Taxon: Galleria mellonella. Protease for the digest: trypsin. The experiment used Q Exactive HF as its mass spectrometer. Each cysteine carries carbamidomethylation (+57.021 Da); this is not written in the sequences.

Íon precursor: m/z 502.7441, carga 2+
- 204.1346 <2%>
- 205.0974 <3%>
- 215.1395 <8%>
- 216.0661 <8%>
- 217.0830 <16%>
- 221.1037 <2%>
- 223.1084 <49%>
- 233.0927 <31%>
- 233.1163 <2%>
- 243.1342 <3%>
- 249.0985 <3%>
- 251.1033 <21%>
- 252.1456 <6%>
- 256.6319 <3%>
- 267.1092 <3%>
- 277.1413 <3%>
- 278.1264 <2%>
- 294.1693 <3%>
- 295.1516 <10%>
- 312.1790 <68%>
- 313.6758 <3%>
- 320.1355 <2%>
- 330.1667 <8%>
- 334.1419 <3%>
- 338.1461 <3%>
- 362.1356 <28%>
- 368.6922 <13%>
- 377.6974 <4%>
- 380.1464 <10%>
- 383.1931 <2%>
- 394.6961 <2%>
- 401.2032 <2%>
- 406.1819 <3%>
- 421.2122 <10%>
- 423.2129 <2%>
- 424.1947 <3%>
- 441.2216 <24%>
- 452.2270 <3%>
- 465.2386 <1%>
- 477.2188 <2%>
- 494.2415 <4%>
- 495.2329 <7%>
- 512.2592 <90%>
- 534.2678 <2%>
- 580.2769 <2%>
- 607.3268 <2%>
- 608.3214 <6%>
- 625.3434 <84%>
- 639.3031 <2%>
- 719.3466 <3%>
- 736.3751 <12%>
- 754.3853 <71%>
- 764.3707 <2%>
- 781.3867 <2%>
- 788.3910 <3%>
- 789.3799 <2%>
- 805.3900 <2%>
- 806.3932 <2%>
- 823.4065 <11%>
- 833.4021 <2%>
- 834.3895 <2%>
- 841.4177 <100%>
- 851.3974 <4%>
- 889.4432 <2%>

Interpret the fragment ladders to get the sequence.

Given a precursor m/z of 502.7441 and a charge of 2+, the neutral mass equals 1003.474 Da.

y series | from C-terminus | start H2O + H+ (19.018):
y2 312.1790: +293.1612 = a gap that could be H + R
y3 441.2216: +129.0426 = E
y4 512.2592: +71.0376 = A
y5 625.3434: +113.0842 = L/I
y6 754.3853: +129.0419 = E
y7 841.4177: +87.0324 = S
Delta (MH+ - last y): 163.06 = Y

The b series is read from the N-terminus and starts from a proton (1.007):
b2 251.1033: +250.0960 = a gap that could be S + Y
b3 380.1464: +129.0431 = E

These steps get as far as YSELAE[293.1612], leaving the gaps open. L stands for leucine or isoleucine, which have the same mass.

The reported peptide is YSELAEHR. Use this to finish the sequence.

HR weighs 293.160, for the gap of 293.1612.
Its calculated mass is 1003.472 Da, and the precursor gives 1003.474.

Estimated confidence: 99%
Peaks accounted for:
  841.42 y7
  512.26 y4
  625.34 y5
  754.39 y6
  312.18 y2
  223.11 a2
  233.09 b2-H2O
  362.14 b3-H2O
  441.22 y3
  251.10 b2
  217.08 internal SE
  368.69 y6-H2O(2+)
  736.38 y6-H2O
  823.41 y7-H2O
  380.15 b3
  421.21 y7(2+)
  295.15 y2-NH3
  215.14 internal EL-CO
  330.17 internal SEL
  495.23 y4-NH3
  608.32 y5-NH3
  377.70 y6(2+)
  294.17 y2-H2O
  256.63 y4(2+)
  267.11 internal EH
  338.15 internal AEH
  424.19 y3-NH3
  249.10 internal EH-H2O
  243.13 internal EL
  423.21 y3-H2O
  401.20 internal SELA
  607.33 y5-H2O
  320.14 internal AEH-H2O